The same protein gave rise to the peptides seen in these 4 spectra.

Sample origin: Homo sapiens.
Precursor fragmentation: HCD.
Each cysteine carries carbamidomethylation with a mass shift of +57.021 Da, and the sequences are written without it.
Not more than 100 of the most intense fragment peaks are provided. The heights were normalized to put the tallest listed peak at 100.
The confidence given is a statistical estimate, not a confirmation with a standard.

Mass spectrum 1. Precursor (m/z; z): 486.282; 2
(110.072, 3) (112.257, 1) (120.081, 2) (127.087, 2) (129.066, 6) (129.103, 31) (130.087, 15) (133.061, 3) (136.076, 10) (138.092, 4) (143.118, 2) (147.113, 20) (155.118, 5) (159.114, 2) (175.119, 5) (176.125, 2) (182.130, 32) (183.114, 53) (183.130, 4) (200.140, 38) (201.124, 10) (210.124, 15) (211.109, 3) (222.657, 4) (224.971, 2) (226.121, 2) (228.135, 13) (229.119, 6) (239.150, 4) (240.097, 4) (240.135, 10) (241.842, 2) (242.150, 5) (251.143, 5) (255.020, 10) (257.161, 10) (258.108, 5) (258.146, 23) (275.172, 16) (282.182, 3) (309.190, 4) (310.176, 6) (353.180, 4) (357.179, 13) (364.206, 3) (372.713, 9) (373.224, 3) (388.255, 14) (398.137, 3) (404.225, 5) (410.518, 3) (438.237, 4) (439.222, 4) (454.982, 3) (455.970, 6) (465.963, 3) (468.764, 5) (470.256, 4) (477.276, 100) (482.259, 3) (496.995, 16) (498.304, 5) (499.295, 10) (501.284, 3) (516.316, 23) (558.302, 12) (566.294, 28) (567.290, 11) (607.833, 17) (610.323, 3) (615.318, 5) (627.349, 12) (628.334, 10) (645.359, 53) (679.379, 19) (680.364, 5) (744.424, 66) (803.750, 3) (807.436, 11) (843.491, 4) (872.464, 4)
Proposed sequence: QVVEQLQK
Confidence: 0.99
Interpreted peaks: 129.103 is y1-H2O | 130.087 is y1-NH3 | 147.113 is y1 | 200.140 is a2 | 201.124 is int. VE-CO | 210.124 is b2-H2O | 211.109 is b2-NH3 | 228.135 is b2 | 229.119 is int. VE | 240.097 is int. EQ-H2O | 242.150 is int. QL | 257.161 is y2-H2O | 258.108 is int. EQ | 258.146 is y2-NH3 | 275.172 is y2 | 309.190 is b3-H2O | 310.176 is b3-NH3 | 357.179 is int. VEQ | 364.206 is y6-NH3++ | 372.713 is y6++ | 388.255 is y3 | 438.237 is b4-H2O | 439.222 is b4-NH3 | 477.276 is prec-H2O++ | 498.304 is y4-H2O | 499.295 is y4-NH3 | 516.316 is y4 | 566.294 is b5-H2O | 627.349 is y5-H2O | 628.334 is y5-NH3 | 645.359 is y5 | 679.379 is b6-H2O | 680.364 is b6-NH3 | 744.424 is y6 | 807.436 is b7-H2O | 843.491 is y7

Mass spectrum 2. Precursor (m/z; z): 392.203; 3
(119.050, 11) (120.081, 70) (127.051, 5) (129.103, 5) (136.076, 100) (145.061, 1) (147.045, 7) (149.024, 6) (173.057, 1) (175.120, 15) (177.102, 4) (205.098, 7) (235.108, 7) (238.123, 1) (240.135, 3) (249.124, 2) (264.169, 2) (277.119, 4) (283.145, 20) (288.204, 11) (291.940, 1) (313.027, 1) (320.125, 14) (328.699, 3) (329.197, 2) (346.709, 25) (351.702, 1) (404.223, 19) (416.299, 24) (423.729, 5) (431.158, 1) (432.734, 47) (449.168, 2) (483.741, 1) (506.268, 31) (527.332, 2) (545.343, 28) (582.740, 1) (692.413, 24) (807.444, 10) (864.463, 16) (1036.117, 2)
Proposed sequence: YFGDFEKRI
Confidence: 0.99
Interpreted peaks: 120.081 is imm(F) | 136.076 is imm(Y) | 145.061 is int. GD-CO | 173.057 is int. GD | 177.102 is int. FG-CO | 205.098 is int. FG | 249.124 is int. FE-CO | 264.169 is y4-H2O++ | 277.119 is int. FE | 283.145 is a2 | 288.204 is y2 | 320.125 is int. FGD | 346.709 is y5++ | 404.223 is y6++ | 416.299 is y3 | 423.729 is y7-H2O++ | 432.734 is y7++ | 449.168 is int. GDFE | 506.268 is y8++ | 527.332 is y4-H2O | 545.343 is y4 | 692.413 is y5 | 807.444 is y6 | 864.463 is y7

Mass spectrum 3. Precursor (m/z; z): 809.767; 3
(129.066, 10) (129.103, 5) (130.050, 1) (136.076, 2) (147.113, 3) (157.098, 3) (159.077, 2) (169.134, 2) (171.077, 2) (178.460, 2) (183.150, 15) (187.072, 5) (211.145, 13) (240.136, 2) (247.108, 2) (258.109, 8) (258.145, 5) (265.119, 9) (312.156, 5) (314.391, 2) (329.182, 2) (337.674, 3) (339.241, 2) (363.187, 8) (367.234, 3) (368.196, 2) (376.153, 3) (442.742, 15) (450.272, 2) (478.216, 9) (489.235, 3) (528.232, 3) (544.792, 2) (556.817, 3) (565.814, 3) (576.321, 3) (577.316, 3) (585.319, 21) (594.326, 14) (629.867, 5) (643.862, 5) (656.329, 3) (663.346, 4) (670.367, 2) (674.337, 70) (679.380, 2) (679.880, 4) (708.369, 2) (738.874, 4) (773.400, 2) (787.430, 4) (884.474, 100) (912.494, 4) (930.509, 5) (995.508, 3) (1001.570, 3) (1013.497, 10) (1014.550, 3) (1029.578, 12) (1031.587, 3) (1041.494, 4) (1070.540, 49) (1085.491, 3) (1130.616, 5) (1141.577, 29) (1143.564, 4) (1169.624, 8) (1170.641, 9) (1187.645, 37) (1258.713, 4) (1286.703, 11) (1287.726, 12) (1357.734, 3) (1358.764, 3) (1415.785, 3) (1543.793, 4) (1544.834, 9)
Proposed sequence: EYTIRPLGVTGVAGEPLPVDSEK
Confidence: 0.99
Interpreted peaks: 129.066 is int. AG | 129.103 is y1-H2O | 136.076 is imm(Y) | 147.113 is y1 | 157.098 is int. GV | 159.077 is int. TG | 183.150 is int. PL-CO | 187.072 is int. GE | 211.145 is int. PL | 258.109 is int. AGE | 258.145 is y2-H2O | 265.119 is a2 | 312.156 is int. PVD | 329.182 is int. TGVA | 337.674 is y6++ | 363.187 is y3 | 367.234 is int. PLGV | 376.153 is b3-H2O | 442.742 is y8++ | 478.216 is y4 | 489.235 is b4-H2O | 528.232 is int. PVDSE | 556.817 is b10-H2O++ | 565.814 is b10++ | 585.319 is b11-H2O++ | 594.326 is b11++ | 643.862 is b12++ | 656.329 is y6-H2O | 663.346 is b5 | 670.367 is b13-H2O++ | 674.337 is y6 | 679.380 is b13++ | 787.430 is y7 | 884.474 is y8 | 912.494 is b8-H2O | 930.509 is b8 | 995.508 is y9-H2O | 1029.578 is b9 | 1070.540 is y10 | 1130.616 is b10 | 1141.577 is y11 | 1169.624 is b11-H2O | 1187.645 is b11 | 1258.713 is a12 | 1286.703 is b12 | 1357.734 is b13 | 1543.793 is b15

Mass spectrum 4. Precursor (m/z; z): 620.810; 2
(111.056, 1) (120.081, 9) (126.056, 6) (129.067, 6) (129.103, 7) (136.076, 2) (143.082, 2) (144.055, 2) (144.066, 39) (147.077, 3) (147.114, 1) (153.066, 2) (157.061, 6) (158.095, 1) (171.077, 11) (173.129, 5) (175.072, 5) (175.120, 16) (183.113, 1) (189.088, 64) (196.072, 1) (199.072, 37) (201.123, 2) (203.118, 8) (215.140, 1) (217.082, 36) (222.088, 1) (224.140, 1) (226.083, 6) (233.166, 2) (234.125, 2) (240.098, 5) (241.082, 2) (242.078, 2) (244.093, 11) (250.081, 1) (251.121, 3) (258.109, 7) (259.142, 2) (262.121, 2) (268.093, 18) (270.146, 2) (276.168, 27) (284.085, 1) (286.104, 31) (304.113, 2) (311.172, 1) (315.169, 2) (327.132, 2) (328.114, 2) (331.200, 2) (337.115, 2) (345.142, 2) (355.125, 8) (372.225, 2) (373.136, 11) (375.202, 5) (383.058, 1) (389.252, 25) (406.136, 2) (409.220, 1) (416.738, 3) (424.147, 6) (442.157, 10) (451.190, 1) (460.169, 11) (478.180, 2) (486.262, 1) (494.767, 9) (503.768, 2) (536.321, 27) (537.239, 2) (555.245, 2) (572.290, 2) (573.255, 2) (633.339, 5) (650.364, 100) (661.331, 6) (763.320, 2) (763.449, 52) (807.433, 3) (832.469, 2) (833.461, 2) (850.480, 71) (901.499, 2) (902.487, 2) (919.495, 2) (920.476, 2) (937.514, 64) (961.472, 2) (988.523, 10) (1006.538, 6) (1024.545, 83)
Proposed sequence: DTSSSINFLTR
Confidence: 0.90
Interpreted peaks: 120.081 is imm(F) | 147.077 is int. SS-CO | 157.061 is int. SS-H2O | 158.095 is y1-NH3 | 173.129 is int. SI-CO | 175.072 is int. SS | 175.120 is y1 | 183.113 is int. SI-H2O | 189.088 is a2 | 199.072 is b2-H2O | 201.123 is int. SI | 215.140 is int. LT | 217.082 is b2 | 234.125 is int. NF-CO | 259.142 is y2-NH3 | 262.121 is int. NF | 276.168 is y2 | 286.104 is b3-H2O | 304.113 is b3 | 315.169 is int. SIN | 372.225 is y3-NH3 | 373.136 is b4-H2O | 375.202 is int. INF | 389.252 is y3 | 416.738 is y7-H2O++ | 460.169 is b5-H2O | 478.180 is b5 | 503.768 is y9-H2O++ | 536.321 is y4 | 573.255 is b6-H2O | 633.339 is y5-NH3 | 650.364 is y5 | 763.449 is y6 | 832.469 is y7-H2O | 833.461 is y7-NH3 | 850.480 is y7 | 919.495 is y8-H2O | 937.514 is y8 | 1006.538 is y9-H2O | 1024.545 is y9

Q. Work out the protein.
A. DNA polymerase beta (POLB, P06746).

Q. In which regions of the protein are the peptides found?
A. DTSSSINFLTR (92-102), YFGDFEKRI (142-150), QVVEQLQK (213-220), EYTIRPLGVTGVAGEPLPVDSEK (295-317).

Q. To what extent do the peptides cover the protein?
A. Coverage by residue: 51 of 335 (15%).